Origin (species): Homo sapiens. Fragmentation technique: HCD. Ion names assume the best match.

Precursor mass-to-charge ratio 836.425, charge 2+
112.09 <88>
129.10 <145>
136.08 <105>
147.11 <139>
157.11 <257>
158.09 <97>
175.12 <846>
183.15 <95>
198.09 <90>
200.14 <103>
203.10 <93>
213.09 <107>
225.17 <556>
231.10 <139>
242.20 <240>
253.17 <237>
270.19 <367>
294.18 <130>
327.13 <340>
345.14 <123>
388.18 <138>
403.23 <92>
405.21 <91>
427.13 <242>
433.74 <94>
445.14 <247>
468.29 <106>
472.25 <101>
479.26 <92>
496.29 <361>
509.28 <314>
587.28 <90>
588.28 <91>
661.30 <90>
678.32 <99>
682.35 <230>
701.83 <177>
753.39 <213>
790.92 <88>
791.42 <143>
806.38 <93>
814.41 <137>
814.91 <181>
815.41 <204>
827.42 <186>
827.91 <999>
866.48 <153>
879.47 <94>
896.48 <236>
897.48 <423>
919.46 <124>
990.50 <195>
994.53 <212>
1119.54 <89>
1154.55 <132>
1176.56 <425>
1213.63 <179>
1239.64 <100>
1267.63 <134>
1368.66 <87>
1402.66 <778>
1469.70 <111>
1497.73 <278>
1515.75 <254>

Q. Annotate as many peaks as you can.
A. 827.91 is parent-NH3 2+, 175.12 is y1, 1402.66 is y12, 1176.56 is y10, 270.19 is b2, 496.29 is b4, 1497.73 is b13, 157.11 is y1-H2O, 1515.75 is y13, 242.20 is a2, 253.17 is b2-NH3, 682.35 is b6, 753.39 is b7, 994.53 is b9, 990.50 is y8, 827.42 is parent-H2O 2+, 701.83 is y12 2+, 866.48 is b8, 231.10 is int TE, 388.18 is y3-NH3, 1154.55 is b10, 919.46 is y7, 213.09 is int TE-H2O, 468.29 is a4, 678.32 is y5, 158.09 is y1-NH3, 433.74 is b8 2+, 806.38 is y6, 203.10 is int TE-CO, 479.26 is b4-NH3, 405.21 is y3, 661.30 is y5-NH3, 1119.54 is y9, 112.09 is Imm-R-NH3

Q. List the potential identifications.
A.
1. RLPEGEALQC(+57.02)LTER: 0.99

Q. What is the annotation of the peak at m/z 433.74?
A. Ion b8 2+ is the peak at m/z 433.74: the first 8 residues (RLPEGEAL), charge 2+.

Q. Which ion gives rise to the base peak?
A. m/z 827.91 = parent-NH3 2+; the whole peptide after loss of ammonia.

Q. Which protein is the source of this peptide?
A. Lysine-specific demethylase 5A (KDM5A, P29375), residues 1239 to 1252; the same sequence is also encoded elsewhere (other genes: 2).